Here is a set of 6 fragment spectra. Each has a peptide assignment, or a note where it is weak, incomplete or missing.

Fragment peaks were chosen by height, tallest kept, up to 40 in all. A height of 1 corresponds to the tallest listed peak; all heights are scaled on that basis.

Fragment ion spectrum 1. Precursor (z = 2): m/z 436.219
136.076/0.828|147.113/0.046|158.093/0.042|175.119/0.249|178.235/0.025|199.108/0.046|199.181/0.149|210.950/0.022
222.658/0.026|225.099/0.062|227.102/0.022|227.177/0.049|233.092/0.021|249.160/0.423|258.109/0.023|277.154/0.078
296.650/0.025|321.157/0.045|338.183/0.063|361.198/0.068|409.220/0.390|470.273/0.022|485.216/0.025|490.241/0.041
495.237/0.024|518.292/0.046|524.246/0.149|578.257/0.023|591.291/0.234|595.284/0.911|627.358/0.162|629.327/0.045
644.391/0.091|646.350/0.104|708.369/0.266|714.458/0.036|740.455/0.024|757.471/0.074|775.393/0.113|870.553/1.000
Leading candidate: YLADAYR (98%)
Matched intensity: 57%
Backbone bonds with an ion: 6 of 6
Peak identities: 136.076 immonium Y, 158.093 y1-17, 175.119 y1, 249.160 a2, 258.109 int(ADA), 277.154 b2, 321.157 y2-17, 338.183 y2, 409.220 y3, 524.246 y4, 578.257 y5-17, 595.284 y5, 708.369 y6

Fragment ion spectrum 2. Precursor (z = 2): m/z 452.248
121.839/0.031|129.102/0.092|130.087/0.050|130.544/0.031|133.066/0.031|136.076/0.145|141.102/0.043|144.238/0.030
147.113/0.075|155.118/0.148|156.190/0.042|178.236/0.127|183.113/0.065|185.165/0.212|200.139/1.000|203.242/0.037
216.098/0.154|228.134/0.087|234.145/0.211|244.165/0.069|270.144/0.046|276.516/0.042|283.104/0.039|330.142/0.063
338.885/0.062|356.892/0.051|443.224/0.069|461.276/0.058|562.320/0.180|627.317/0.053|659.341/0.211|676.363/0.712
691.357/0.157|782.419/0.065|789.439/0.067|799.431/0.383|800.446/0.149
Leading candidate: NLNTNLSK (95%)
Matched intensity: 60%
Backbone bonds with an ion: 6 of 7
Protein: 2-aminoethanethiol dioxygenase (LOC113495500, A0A7E5VP18)
Peak identities: 129.102 y1-18, 130.087 y1-17, 147.113 y1, 200.139 a2, 216.098 int(NT), 228.134 b2, 234.145 y2, 330.142 int(NTN), 443.224 b4, 461.276 y4, 562.320 y5, 659.341 y6-17, 676.363 y6, 789.439 y7

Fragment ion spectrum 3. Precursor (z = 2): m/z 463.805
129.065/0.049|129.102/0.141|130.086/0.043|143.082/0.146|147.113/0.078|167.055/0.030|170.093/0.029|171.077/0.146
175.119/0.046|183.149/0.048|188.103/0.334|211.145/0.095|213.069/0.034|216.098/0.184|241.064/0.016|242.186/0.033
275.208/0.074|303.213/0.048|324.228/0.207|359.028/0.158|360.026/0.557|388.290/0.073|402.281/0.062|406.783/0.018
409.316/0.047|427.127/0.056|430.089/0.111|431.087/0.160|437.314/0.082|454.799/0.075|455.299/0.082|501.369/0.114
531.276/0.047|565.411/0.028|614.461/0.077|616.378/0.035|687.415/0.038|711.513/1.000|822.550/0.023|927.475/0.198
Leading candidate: NTPLLIKK (99%)
Matched intensity: 58%
Backbone bonds with an ion: 7 of 7
Protein: Uncharacterized protein LOC113503382 (LOC113503382, A0A7E5WK78)
Peak identities: 129.102 y1-18, 130.086 y1-17, 147.113 y1, 183.149 int(PL-28), 188.103 a2, 211.145 int(PL), 216.098 b2, 242.186 int(IK), 275.208 y2, 324.228 int(PLL), 388.290 y3, 406.783 y7^2, 437.314 int(PLLI), 454.799 p-18^2, 455.299 p-18^2 iso1, 501.369 y4, 565.411 int(PLLIK), 614.461 y5, 711.513 y6

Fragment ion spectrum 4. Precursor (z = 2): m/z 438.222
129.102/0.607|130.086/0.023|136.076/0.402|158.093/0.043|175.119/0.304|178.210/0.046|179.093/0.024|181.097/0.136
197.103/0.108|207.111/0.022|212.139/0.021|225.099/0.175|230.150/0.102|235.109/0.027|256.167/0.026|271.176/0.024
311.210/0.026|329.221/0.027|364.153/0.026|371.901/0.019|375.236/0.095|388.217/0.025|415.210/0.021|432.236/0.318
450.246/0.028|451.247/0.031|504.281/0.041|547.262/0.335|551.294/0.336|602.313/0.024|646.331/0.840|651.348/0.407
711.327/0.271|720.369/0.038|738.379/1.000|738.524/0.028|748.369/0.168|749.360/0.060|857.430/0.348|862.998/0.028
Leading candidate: HSFESIR (90%)
Matched intensity: 34%
Backbone bonds with an ion: 5 of 6
Protein: Protein bark beetle isoform X1 (LOC113497470, A0A7E5VX16)
Peak identities: 158.093 y1-17, 175.119 y1, 197.103 a2, 225.099 b2, 271.176 y2-17, 364.153 int(SFE), 375.236 y3, 504.281 y4, 651.348 y5, 720.369 y6-18, 738.379 y6

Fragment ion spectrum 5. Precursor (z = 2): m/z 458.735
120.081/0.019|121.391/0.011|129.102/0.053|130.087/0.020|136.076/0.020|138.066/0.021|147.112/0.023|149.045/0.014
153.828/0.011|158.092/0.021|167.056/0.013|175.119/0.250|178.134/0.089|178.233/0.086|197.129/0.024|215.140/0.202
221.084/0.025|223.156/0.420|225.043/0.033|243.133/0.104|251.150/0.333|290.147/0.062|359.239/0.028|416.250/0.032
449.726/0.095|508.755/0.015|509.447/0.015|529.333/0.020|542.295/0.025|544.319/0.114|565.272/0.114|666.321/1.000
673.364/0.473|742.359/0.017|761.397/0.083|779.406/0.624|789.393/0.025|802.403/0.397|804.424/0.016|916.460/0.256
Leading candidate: HLTFQDR (75%)
Peak identities: 120.081 immonium F, 158.092 y1-17, 175.119 y1, 197.129 int(LT-18), 215.140 int(LT), 223.156 a2, 251.150 b2, 290.147 y2, 449.726 p-18^2, 565.272 y4, 666.321 y5, 742.359 b6, 761.397 y6-18, 779.406 y6, 916.460 p

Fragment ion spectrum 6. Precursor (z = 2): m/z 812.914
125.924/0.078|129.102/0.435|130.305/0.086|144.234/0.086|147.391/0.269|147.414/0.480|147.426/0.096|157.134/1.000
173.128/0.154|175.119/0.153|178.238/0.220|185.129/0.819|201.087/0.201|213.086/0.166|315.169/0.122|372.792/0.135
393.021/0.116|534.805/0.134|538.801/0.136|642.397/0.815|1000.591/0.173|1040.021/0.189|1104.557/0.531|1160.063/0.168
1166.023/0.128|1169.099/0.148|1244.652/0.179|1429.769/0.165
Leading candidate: none found

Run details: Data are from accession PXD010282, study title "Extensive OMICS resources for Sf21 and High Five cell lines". The study covers Spodoptera frugiperda and Trichoplusia ni. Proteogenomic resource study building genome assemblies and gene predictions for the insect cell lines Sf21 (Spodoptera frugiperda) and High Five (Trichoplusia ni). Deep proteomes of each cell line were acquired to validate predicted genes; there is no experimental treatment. The digesting enzyme was trypsin. The software merged each recognised isotope cluster into one peak at charge 1.